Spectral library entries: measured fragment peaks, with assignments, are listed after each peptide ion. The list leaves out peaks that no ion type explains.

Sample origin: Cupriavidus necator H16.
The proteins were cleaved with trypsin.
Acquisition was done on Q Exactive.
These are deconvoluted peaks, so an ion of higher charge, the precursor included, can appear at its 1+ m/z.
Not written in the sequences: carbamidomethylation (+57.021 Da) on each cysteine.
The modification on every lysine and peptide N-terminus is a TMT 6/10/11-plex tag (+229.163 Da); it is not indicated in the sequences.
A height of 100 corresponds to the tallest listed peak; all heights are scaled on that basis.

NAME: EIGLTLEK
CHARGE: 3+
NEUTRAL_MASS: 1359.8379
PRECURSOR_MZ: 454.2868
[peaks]
[102.06,7] immonium E
[187.14,27] LT-CO internal
[197.13,4] LT-H2O internal
[215.14,10] LT internal
[230.17,35] cleaved tag
[243.13,2] LE internal
[244.16,7] y2-H2O++
[331.22,11] a1
[359.21,33] b1
[376.28,71] y1
[444.30,8] a2
[472.30,18] b2
[487.31,18] y2-H2O
[501.32,3] a3
[505.32,99] y2
[529.32,100] b3
[614.41,21] a4
[618.40,28] y3
[642.40,49] b4
[715.46,6] a5
[719.45,7] y4
[725.44,34] b5-H2O
[743.45,29] b5
$$$$
Match probability: 0.99

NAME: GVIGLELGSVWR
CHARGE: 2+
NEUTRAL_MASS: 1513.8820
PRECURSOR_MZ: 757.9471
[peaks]
[102.06,3] immonium E
[112.09,3] immonium R-NH3
[158.09,4] y1-NH3
[159.09,13] immonium W
[175.12,19] y1
[230.17,23] cleaved tag
[240.14,2] LGS-H2O internal
[258.15,6] LGS internal
[259.20,2] a1
[287.19,10] b1
[344.17,7] y2-NH3
[358.27,10] a2
[361.20,2] y2
[386.26,15] b2
[471.35,2] a3
[499.35,7] b3
[556.37,7] b4
[604.32,2] y5
[641.46,2] a5
[669.45,5] b5
[717.41,9] y6
[798.49,13] b6
[846.45,3] y7
[911.58,3] b7
[959.53,2] y8
[968.60,5] b8
[1016.56,9] y9
[1027.64,2] a9
[1037.62,4] b9-H2O
[1055.63,5] b9
[1129.64,8] y10
[1136.69,2] b10-H2O
[1154.70,2] b10
[1228.70,3] y11
[1514.89,100] prec
$$$$
Match probability: 0.99